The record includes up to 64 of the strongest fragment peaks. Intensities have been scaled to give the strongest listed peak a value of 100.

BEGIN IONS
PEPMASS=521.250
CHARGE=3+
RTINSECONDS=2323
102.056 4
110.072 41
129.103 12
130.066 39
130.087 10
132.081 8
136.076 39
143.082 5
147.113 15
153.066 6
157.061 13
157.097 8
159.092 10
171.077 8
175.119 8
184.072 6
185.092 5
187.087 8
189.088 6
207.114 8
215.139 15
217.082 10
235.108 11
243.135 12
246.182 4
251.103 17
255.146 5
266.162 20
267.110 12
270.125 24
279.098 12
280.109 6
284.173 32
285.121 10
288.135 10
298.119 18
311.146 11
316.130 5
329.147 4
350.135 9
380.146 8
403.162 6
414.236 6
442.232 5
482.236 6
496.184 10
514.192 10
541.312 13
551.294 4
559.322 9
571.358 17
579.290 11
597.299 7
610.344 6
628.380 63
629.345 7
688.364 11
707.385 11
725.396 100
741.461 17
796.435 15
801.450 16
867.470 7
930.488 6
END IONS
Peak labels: y1 = 147.113, y2 = 284.173, y5 = 541.312, y7 = 725.396, y8 = 796.435, y9 = 867.470, b2 = 316.130, y1-H2O = 129.103, y1-NH3 = 130.087, y2-H2O = 266.162, y7-H2O = 707.385, b2-H2O = 298.119, b4-H2O = 514.192, a1 = 102.056, a2 = 288.135, int(PSSG) = 329.147, int(DYA) = 350.135, int(TDY) = 380.146, int(WTD) = 403.162, int(PSSGI) = 442.232, int(PSSGIH) = 579.290, imm H = 110.072, imm Y = 136.076, imm W = 159.092
Candidate: EWTDYAAPSSGIHK
Posterior probability: 99%
Modifications: none; Matched intensity: 47%; Cleavages seen: 7 of 13; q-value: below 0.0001; Observed mass: 1560.728 Da

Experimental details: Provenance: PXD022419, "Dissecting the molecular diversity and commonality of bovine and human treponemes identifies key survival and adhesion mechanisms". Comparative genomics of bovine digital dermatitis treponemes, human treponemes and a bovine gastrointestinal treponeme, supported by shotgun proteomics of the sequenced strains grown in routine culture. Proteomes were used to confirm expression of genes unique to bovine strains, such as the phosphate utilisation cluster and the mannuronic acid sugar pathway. The sample: material: cell pellet. Proteins were subjected to digestion with trypsin. Instrument used: Q Exactive.